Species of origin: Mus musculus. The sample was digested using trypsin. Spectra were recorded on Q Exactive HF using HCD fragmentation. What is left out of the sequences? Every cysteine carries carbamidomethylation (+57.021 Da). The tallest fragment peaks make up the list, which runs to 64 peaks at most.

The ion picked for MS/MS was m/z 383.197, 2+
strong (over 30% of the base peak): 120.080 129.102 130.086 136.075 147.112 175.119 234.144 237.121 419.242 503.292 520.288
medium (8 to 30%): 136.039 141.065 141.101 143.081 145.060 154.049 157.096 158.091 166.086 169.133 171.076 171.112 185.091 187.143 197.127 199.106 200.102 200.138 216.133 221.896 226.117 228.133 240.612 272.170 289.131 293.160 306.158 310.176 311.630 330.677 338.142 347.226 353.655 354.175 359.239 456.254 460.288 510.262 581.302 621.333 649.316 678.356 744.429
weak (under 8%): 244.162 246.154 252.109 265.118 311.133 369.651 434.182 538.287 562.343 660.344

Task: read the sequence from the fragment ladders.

The precursor ion at m/z 383.197 carries charge 2+, so its neutral mass is 764.379 Da.

Take water plus a proton (19.018) as the start and read the y series from the C-terminus:
y1 175.119: +156.101 = R
y2 306.158: +131.039 = M
y3 419.242: +113.084 = L/I
y4 520.288: +101.046 = T
y5 621.333: +101.045 = T
y6 678.356: +57.023 = G
Last y ion to whole peptide (MH+): 87.03 = S

The spectrum is assigned to SGTTLMR, calculated mass 764.385 Da. The ladders do not distinguish L from I.

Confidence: confident
Fragment matches: {"145.06": "b2", "158.09": "y1-NH3", "175.12": "y1", "289.13": "y2-NH3", "306.16": "y2", "330.68": "y6-H2O 2+", "419.24": "y3", "520.29": "y4", "621.33": "y5", "660.34": "y6-H2O", "678.36": "y6"}